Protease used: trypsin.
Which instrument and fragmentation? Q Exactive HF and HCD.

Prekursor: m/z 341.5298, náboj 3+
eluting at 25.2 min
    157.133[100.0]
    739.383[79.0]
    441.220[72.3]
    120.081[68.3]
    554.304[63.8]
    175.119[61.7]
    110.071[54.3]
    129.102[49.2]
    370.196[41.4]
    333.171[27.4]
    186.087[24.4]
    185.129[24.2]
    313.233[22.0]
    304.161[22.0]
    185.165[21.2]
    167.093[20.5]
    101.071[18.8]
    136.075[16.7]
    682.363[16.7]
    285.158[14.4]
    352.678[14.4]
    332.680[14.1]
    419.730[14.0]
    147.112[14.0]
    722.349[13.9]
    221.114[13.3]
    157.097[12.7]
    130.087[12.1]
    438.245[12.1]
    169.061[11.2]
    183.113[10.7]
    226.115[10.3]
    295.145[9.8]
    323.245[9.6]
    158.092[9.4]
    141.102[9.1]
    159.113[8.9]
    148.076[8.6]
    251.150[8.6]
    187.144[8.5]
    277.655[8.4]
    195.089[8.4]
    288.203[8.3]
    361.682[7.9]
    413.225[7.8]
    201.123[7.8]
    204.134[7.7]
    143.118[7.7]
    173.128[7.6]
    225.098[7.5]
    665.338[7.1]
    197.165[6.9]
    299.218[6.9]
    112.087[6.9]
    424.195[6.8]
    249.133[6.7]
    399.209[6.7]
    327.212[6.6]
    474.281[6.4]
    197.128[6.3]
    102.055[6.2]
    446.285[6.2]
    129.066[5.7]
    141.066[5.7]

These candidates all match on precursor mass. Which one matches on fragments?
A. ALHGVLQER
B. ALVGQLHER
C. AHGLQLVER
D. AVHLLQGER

B = ALVGQLHER.

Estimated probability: 99%
Assigned peaks:
* 101.071 = Q immonium
* 102.055 = E immonium
* 110.071 = H immonium
* 112.087 = R-NH3 immonium
* 129.102 = int. VG-CO
* 157.097 = int. VG
* 157.133 = a2
* 158.092 = y1-NH3
* 175.119 = y1
* 185.129 = b2
* 186.087 = int. GQ
* 221.114 = y3++
* 251.150 = int. LH
* 277.655 = y4++
* 285.158 = int. VGQ
* 304.161 = y2
* 332.680 = y5-H2O++
* 333.171 = y5-NH3++
* 361.682 = y6-NH3++
* 370.196 = y6++
* 419.730 = y7++
* 424.195 = y3-NH3
* 441.220 = y3
* 554.304 = y4
* 665.338 = y5-NH3
* 682.363 = y5
* 739.383 = y6